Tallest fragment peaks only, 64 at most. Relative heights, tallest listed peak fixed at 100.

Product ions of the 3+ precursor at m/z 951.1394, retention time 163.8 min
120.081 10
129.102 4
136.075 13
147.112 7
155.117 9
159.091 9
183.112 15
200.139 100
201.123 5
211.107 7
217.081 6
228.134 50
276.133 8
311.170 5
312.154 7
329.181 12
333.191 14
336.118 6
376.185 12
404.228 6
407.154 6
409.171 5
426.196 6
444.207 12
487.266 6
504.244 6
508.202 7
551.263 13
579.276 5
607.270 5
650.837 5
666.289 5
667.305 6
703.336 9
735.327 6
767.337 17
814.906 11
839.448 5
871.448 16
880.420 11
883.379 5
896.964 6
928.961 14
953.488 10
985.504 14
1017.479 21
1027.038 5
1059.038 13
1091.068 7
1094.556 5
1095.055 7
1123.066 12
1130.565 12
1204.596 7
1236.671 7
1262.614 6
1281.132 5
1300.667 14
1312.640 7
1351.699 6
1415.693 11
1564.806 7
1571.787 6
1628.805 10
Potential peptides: unassigned

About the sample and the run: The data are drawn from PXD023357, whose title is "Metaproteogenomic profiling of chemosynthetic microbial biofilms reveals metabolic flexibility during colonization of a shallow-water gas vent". Recorded for this sample: organism: microbial mat metagenome (Epsilon- and Gammaproteobacteria); material: filamentous microbial biofilm; setting: shallow-water marine gas vent, about 3 m depth; extract: total protein, Laemmli buffer and urea, in-gel trypsin digest; method: label-free nanoLC-MS/MS, C18, Q Exactive HF, data-dependent acquisition. Enzyme: trypsin.